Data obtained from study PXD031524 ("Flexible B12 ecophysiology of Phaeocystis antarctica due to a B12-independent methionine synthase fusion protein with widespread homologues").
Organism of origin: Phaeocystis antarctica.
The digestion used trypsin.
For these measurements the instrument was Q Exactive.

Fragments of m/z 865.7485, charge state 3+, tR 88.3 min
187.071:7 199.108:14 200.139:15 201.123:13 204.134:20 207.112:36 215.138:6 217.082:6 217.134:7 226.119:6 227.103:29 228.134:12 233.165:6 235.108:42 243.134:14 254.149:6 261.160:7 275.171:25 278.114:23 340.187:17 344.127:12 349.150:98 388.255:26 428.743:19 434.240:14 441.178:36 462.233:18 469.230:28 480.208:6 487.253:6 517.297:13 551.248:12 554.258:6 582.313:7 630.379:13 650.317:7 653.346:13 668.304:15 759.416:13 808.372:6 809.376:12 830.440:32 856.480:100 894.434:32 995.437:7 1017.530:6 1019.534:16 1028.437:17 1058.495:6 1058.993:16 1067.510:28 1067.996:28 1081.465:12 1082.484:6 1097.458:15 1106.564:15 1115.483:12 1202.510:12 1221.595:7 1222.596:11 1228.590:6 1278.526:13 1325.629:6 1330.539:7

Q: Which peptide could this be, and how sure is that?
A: AYNLPPMDLNGSTDSYPEIELAGK [almost certain, 99%]

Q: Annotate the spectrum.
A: y2 at 204.134, y3 at 275.171, y4 at 388.255, y5 at 517.297, y6 at 630.379, y7 at 759.416, y8 at 856.480, y8 2+ at 428.743, y9 at 1019.534, y10 at 1106.564, y11 at 1221.595, y20 2+ at 1067.510, b2 at 235.108, b3 at 349.150, b4 at 462.233, y20-H2O 2+ at 1058.495, y20-NH3 2+ at 1058.993, a2 at 207.112, a4 at 434.240, internal PE-CO at 199.108, internal NL-CO at 200.139, internal EI-CO at 215.138, internal TD at 217.082, internal PE at 227.103, internal NL at 228.134, internal EI at 243.134, internal YN at 278.114, internal PEI at 340.187, internal PMD at 344.127, internal PPMD at 441.178, internal PEIE at 469.230, internal PEIEL at 582.313, internal PEIELA at 653.346, internal PPMDLN at 668.304

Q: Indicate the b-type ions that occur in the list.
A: b2, b3 and b4.

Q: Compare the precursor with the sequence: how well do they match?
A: The m/z calculates to 865.7476, so the error is +1.0 ppm.

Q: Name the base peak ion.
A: The signal at m/z 856.480 is annotated y8: the last 8 residues (PEIELAGK), charge 1+.